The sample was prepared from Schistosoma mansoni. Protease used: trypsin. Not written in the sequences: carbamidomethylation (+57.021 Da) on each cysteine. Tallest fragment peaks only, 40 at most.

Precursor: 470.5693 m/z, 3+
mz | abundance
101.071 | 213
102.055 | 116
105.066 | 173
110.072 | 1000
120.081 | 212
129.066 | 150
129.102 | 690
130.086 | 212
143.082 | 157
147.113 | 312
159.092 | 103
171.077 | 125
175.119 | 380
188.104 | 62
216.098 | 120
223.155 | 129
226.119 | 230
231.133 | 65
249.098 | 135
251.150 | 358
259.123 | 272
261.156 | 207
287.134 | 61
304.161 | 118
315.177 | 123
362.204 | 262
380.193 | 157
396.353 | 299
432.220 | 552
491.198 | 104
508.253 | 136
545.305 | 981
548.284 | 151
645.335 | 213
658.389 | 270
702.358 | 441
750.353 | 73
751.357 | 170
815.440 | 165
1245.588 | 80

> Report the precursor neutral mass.
(m/z − 1.00728) × 3 = 1408.686 Da.

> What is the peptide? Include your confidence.
1) NTNQHLGPWTNK | secure, 99%

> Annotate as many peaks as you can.
110.07: immonium H
129.10: y1-H2O
702.36: y6
147.11: y1
362.20: y3
645.34: y5
101.07: immonium Q
130.09: y1-NH3
261.16: y2
815.44: y7
548.28: y4
216.10: b2
159.09: immonium W
1245.59: b11-H2O
188.10: a2
Likely co-fragmented peptide: IHEQNQLLQER [z=3] - y1 175.12, b2 251.15, y2 304.16, b3 380.19, y3 432.22, b4 508.25, y4 545.31, y5 658.39, b6 750.35